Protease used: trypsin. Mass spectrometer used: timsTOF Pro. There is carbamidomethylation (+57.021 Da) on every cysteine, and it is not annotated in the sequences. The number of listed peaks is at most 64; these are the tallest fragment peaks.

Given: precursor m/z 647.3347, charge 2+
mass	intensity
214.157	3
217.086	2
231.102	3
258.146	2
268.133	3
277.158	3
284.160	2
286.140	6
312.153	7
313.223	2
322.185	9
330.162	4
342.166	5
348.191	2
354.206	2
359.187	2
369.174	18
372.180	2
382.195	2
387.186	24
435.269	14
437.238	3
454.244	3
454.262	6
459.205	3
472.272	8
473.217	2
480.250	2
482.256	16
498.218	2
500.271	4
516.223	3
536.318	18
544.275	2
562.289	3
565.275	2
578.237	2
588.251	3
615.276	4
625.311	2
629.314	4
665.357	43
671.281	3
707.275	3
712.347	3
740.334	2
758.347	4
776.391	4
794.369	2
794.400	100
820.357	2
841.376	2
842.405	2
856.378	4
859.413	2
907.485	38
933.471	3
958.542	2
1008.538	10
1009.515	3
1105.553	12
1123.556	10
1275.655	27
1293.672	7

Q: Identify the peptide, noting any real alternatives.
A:
  GLDTIEETLFR (99%)

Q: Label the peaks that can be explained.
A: 258.146 (a3), 268.133 (b3-H2O), 286.140 (b3), 312.153 (int. LDT-H2O), 322.185 (y2), 330.162 (int. LDT), 369.174 (b4-H2O), 387.186 (b4), 435.269 (y3), 454.244 (y7++), 459.205 (int. DTIE), 472.272 (a5), 482.256 (b5-H2O), 500.271 (b5), 536.318 (y4), 562.289 (y9++), 629.314 (b6), 665.357 (y5), 740.334 (b7-H2O), 758.347 (b7), 776.391 (y6-H2O), 794.400 (y6), 859.413 (b8), 907.485 (y7), 1008.538 (y8), 1105.553 (y9-H2O), 1123.556 (y9), 1293.672 (parent)

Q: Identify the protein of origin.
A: LAO/AO transport system ATPase (Amuc_2020, B2UP59), residues 252 to 262.

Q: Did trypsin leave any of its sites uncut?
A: Missed cleavages: none.

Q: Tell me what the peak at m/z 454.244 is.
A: The annotation at m/z 454.244 is y7++, which stands for the last 7 residues (IEETLFR), charge 2+.